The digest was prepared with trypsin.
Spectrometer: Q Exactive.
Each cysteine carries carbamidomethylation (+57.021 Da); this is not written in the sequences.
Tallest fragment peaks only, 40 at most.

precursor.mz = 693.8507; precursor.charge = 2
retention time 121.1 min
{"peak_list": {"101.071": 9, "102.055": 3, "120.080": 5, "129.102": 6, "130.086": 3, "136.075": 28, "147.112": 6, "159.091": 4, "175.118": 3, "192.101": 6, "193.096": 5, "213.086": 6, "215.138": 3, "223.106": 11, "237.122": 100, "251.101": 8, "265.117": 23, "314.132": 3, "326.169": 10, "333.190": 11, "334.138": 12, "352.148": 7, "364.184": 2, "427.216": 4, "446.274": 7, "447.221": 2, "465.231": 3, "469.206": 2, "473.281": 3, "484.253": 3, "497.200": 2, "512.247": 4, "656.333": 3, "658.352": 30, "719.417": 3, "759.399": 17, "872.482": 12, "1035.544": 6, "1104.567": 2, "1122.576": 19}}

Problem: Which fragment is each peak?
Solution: 147.112 [y1 +K]; 333.190 [y2 +W]; 446.274 [y3 +L]; 658.352 [y5 +PD]; 759.399 [y6 +T]; 872.482 [y7 +L]; 1035.544 [y8 +Y]; 1122.576 [y9 +S]; 265.117 [b2 +TY]; 352.148 [b3 +S]; 129.102 [y1-H2O]; 130.086 [y1-NH3]; 1104.567 [y9-H2O]; 334.138 [b3-H2O]; 497.200 [b4-H2O]; 237.122 [a2]; 213.086 [int(PD)]; 215.138 [int(LT)]; 223.106 [int(YS-CO)]; 251.101 [int(YS)]; 314.132 [int(TPD)]; 326.169 [int(PDL)]; 364.184 [int(SYL)]; 427.216 [int(LTPD)]; 465.231 [int(SYLT)]; 512.247 [int(PDLW)]; 136.075 [Imm-Y]; 159.091 [Imm-W]

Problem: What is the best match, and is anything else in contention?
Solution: TYSYLTPDLWK
Match probability: 0.99